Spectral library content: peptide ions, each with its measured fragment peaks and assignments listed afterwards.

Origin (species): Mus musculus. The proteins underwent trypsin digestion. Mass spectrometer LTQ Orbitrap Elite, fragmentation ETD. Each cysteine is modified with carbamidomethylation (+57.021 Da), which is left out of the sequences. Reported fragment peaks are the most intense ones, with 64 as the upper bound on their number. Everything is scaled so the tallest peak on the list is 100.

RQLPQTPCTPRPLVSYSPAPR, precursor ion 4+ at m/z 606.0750
134.734;8
134.790;7
159.100;23 [z(1)]
174.135;29 [c(1)]
175.119;6 [y(1)]
302.193;60 [c(2)]
327.192;7 [z(3)]
511.275;85 [z(5)]
512.337;10 [c(4)]
613.839;19 [z(11)++]
640.388;53 [c(5)]
674.338;28 [z(6)]
712.892;43 [z(13)++]
724.417;6
725.389;22 [c(12)++]
747.906;17
748.411;19
761.372;18 [z(7)]
778.086;6
778.764;6
781.930;19 [c(13)++]
831.474;19 [c(14)++]
831.966;28
838.491;18 [c(7)]
849.444;10
849.930;10
860.439;13 [z(8)]
874.981;28 [c(15)++]
875.484;35 [c(15)++ M+1]
891.957;39 [z(16)++]
892.457;47 [z(16)++ M+1]
899.969;6
901.948;8
908.486;9
908.978;11
909.500;20
909.987;23
910.459;65
955.994;15 [z(17)++]
956.509;78 [c(16)++]
957.011;100 [c(16)++ M+1]
973.519;15 [z(9)]
998.518;42 [c(8)]
1048.566;6 [c(18)++]
1049.055;9
1061.052;41 [z(19)++]
1111.602;6
1125.084;27 [z(20)++]
1132.596;23 [c(20)++]
1133.102;38 [c(20)++ M+1]
1174.128;8
1174.625;15
1182.137;20
1227.684;7 [z(11)+H]
1228.682;9 [z(11)+H M+1]
1425.785;15 [z(13)+H]
1450.773;6
1495.801;6
1749.984;11
1783.911;12 [z(16)+H]
1818.966;7
1820.922;9
1912.030;11 [c(16)]
1913.011;23
ID confidence: near certain

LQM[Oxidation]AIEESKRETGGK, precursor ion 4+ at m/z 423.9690
131.094;7 [z(1)]
148.952;16
148.965;6
159.099;11
173.447;5
173.465;20
245.135;6 [z(3)]
259.176;4 [c(2)]
268.152;11
316.168;12 [z(6)++]
338.182;14
346.183;11 [z(4)]
347.193;7 [z(4)+H]
380.214;12 [z(7)++]
475.224;16 [z(5)]
488.251;31 [z(9)++]
490.264;5
519.786;6
569.808;10
570.798;15
590.334;7 [c(5)]
600.262;6
602.303;5
602.803;5
610.328;14 [c(10)++]
610.829;14 [c(10)++ M+1]
613.835;5
619.802;8
626.832;43
627.329;51
635.333;22
635.834;100
652.845;5
671.406;15
674.846;16 [c(11)++]
719.374;23 [c(6)]
725.375;9 [c(12)++]
753.885;4 [c(13)++]
754.386;5 [c(13)++ M+1]
767.883;7
768.874;8
769.357;5
781.885;11
782.385;25 [c(14)++]
785.455;9
816.428;5
817.400;6
817.911;11
935.454;7 [c(8)]
976.503;8 [z(9)+H]
1003.535;11
1004.524;9
1063.544;5 [c(9)]
1064.549;7
1065.565;5
1076.041;4
1105.547;6 [z(10)+H]
1220.658;5
1253.689;17
1254.653;15
1270.655;6
1271.678;9
1352.605;5
1564.763;4 [z(14)+H]
ID confidence: near certain

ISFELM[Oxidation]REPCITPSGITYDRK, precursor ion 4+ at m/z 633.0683
131.094;12 [z(1)]
140.731;13
159.099;20
173.449;13
173.468;23
287.196;22 [z(2)]
402.219;26 [z(3)]
514.334;15
561.288;13 [z(10)++]
565.285;17 [z(4)]
617.831;13 [z(11)++]
652.844;10
653.350;10
666.327;19 [z(5)]
754.380;12 [c(6)]
766.105;42
780.416;11
800.717;12 [c(20)+++]
801.060;33
801.381;19
810.893;51 [z(14)++]
814.416;11
823.097;16
823.749;15
847.915;18 [c(14)++]
876.428;10 [c(15)++]
892.495;18
910.481;50 [c(7)]
932.966;26 [c(16)++]
948.470;17
948.978;23
949.482;44
950.505;26
951.057;14
978.523;10
983.493;19 [c(17)++]
1065.023;41 [c(18)++]
1084.036;11
1115.606;13
1120.631;13
1121.116;10
1122.565;27
1123.046;16
1136.582;12 [c(9)]
1141.139;14
1149.166;36
1149.662;56
1150.643;22
1157.079;10
1157.571;47
1179.074;12
1185.083;17
1199.138;21
1200.592;49 [c(20)++]
1201.085;100 [c(20)++ M+1]
1215.605;10
1223.618;10
1228.617;16
1234.641;11 [z(11)]
1235.115;10
1236.116;58
1409.678;14 [c(11)]
1621.764;14
1622.801;14
ID confidence: near certain

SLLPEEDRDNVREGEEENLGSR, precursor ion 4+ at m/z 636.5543
159.100;100 [z(1)]
173.453;22
173.470;20
246.132;33 [z(2)]
416.239;51 [z(4)]
442.288;18
530.280;73 [z(5)]
546.301;29 [y(5)]
557.333;28 [c(5)]
630.287;25 [z(11)++]
659.327;36 [z(6)]
679.824;18 [z(12)++]
686.373;50 [c(6)]
721.376;57 [c(12)++]
736.843;56 [z(13)++]
763.885;43
785.890;39 [c(13)++]
786.398;54 [c(13)++ M+1]
788.365;43 [z(7)]
794.358;49 [z(14)++]
801.401;50 [c(7)]
802.385;27
814.405;79 [c(14)++]
828.724;19
872.411;42 [z(15)++]
878.925;40 [c(15)++]
879.427;50 [c(15)++ M+1]
886.933;23
889.953;20
911.961;25
917.408;54 [z(8)]
929.926;44 [z(16)++]
943.448;55 [c(16)++]
946.987;25
947.469;22
953.994;25
954.475;53
954.996;81
956.478;22
957.498;58 [c(8)]
974.426;32 [z(9)]
986.449;25
990.443;34 [y(9)]
994.943;20
1007.976;65 [c(17)++]
1053.525;26
1064.981;33 [c(18)++]
1065.489;54 [c(18)++ M+1]
1072.527;45 [c(9)]
1082.021;21
1103.469;36 [z(10)]
1115.996;23
1150.050;32 [c(20)++]
1150.536;43
1164.550;37
1165.537;35
1193.569;52 [c(21)++]
1194.060;95
1195.085;51
1221.091;18
1242.609;24
1243.088;61
1285.633;17 [c(11)]
1910.995;19
ID confidence: near certain